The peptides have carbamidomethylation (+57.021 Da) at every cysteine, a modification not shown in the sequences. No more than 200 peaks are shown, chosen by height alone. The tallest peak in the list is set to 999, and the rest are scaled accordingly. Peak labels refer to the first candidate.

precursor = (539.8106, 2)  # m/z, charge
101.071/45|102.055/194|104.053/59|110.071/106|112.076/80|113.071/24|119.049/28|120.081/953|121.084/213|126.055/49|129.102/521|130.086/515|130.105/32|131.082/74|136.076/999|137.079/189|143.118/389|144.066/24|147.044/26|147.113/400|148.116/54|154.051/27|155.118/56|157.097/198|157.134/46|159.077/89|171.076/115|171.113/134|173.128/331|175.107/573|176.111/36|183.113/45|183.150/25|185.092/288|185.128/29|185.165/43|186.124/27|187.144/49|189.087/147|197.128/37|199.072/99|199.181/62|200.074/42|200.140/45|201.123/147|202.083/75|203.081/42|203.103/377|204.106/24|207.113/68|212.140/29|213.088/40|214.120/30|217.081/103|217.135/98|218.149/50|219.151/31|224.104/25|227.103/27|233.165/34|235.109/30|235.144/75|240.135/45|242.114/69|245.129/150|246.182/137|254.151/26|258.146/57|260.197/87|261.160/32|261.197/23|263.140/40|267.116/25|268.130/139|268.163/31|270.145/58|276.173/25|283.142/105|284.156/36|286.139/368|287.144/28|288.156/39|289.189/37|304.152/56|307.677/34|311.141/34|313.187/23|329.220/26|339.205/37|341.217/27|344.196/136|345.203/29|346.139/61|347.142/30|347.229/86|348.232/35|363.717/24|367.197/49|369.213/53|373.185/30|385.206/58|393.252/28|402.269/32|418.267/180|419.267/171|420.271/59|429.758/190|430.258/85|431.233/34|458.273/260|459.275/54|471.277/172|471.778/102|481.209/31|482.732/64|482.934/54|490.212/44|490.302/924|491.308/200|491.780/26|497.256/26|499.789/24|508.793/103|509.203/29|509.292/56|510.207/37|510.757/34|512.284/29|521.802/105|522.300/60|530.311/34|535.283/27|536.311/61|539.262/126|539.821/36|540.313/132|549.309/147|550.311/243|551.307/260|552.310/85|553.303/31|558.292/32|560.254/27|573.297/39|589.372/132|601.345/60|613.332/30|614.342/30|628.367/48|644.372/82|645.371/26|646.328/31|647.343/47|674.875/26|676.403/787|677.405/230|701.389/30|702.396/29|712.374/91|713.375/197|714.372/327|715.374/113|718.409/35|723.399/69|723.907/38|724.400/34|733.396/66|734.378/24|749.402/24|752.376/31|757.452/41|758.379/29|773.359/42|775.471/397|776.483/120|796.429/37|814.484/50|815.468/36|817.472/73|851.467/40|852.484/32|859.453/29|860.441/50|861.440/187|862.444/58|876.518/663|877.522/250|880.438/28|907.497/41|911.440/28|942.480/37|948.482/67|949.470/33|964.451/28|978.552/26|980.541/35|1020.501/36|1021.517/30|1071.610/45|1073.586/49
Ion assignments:
120.081  immonium F
490.302  y4
676.403  y6
876.518  y8
175.107  a2
129.102  y1-H2O
130.086  y1-NH3
147.113  y1
775.471  y7
203.103  b2
286.139  b3-H2O
173.128  TV-CO internal
185.092  b2-H2O
877.522  y8 iso1
677.405  y6 iso1
121.084  immonium F iso1
491.308  y4 iso1
429.758  y8-H2O++
245.129  PF internal
201.123  TV internal
246.182  y2
344.196  VPF internal
589.372  y5
217.135  PF-CO internal
430.258  y8-H2O++ iso1
270.145  TVS-H2O internal
385.206  b4-H2O
304.152  b3
148.116  y1 iso1
183.113  TV-H2O internal
288.156  TVS internal
197.128  VP internal
176.111  a2 iso1
130.105  y1-H2O iso1
345.203  VPF internal iso1
287.144  b3-H2O iso1
393.252  y3
204.106  b2 iso1
Rank 1: TTTVSVPFVK (confident, 99%)
Modified residues: none; Mass error: -0.3 ppm; Bonds covered: 8 of 9; Order not shown by the fragments: none
Another precursor seems to contribute: GIPFKGQMLNQIAAK [z=3] - b2 171.113, y2 218.149, b3 268.163, y3 289.189, y4 402.269, y6 644.372, y7 757.452, b8 859.453

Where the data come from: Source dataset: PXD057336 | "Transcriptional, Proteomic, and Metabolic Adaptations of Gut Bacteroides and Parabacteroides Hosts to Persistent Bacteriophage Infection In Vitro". enzyme=trypsin. The instrument was Orbitrap Exploris 480, and the fragmentation method was HCD.